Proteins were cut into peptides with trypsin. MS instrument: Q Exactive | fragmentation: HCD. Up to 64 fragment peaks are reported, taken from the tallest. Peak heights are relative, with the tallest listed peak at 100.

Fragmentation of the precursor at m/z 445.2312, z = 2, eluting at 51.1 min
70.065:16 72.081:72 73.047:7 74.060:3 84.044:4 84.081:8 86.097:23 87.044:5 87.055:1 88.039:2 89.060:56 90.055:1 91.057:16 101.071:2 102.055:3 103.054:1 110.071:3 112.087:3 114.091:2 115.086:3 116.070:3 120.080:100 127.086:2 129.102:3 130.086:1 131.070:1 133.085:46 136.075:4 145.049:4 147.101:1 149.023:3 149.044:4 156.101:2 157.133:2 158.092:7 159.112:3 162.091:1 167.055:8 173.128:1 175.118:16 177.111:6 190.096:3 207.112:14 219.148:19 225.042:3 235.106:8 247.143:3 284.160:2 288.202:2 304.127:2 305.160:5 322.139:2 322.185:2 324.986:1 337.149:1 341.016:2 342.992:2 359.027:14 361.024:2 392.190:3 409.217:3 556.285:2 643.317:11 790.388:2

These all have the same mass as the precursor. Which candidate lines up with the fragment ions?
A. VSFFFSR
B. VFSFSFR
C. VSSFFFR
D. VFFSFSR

Answer: B, VFSFSFR. A count of matched b and y ions gives 4 for A, 7 for B, 3 for C and 5 for D.

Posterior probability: 0.99
Explained peaks:
- y1, 175.118
- y2, 322.185
- y3, 409.217
- y4, 556.285
- y5, 643.317
- y6, 790.388
- b2, 247.143
- y1-NH3, 158.092
- y2-NH3, 305.160
- y3-NH3, 392.190
- a2, 219.148
- int FS-CO, 207.112
- int FS, 235.106
- int SFS-H2O, 304.127
- int SFS, 322.139
- Imm-V, 72.081
- Imm-R-NH3, 112.087
- Imm-F, 120.080